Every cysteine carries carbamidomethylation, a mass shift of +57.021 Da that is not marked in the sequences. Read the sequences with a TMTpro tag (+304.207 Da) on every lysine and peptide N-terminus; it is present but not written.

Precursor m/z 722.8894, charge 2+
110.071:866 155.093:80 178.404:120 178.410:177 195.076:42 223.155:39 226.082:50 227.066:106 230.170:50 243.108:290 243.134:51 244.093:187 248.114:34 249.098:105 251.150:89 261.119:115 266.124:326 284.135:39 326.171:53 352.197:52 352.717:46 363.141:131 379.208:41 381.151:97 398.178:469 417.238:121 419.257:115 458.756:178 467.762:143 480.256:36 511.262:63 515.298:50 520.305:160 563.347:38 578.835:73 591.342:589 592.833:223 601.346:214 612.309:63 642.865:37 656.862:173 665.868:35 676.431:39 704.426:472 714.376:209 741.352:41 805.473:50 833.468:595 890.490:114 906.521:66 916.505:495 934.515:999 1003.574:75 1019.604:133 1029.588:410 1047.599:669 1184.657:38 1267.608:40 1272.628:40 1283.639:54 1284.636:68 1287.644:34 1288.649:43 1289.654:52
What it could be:
* NTALETLHQN | very high
Mods: only the fixed ones | Theoretical neutral mass: 1443.7642 Da | Explained intensity: 78% | From protein: Actin-related protein 2/3 complex subunit 1A (ARPC1A, Q92747) | Precursor neutral mass: 1443.764 Da | Specificity: one end was not made by the enzyme | Stretches of unproven order: none
Identified fragments:
110.071	imm(H)
223.155	internal-LH-CO
243.108	y2-H2O+
243.134	internal-LE
244.093	y2-NH3+
251.150	internal-LH
261.119	y2+
266.124	internal-HQ
352.197	internal-TLH
379.208	internal-LHQ
381.151	y3-NH3+
398.178	y3+
419.257	b1+
480.256	internal-TLHQ
511.262	y4+
520.305	b2+
563.347	a3+
591.342	b3+
592.833	b8++
612.309	y5+
656.862	b9++
676.431	a4+
704.426	b4+
714.376	parent-NH3++
741.352	y6+
805.473	a5+
833.468	b5+
906.521	a6+
916.505	b6-H2O+
934.515	b6+
1019.604	a7+
1029.588	b7-H2O+
1047.599	b7+
1184.657	b8+

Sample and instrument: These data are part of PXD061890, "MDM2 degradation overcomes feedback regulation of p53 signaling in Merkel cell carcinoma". Taxonomy: Homo sapiens. Digestion enzyme: trypsin. Precursors were fragmented using HCD; instrument: Orbitrap Fusion Lumos.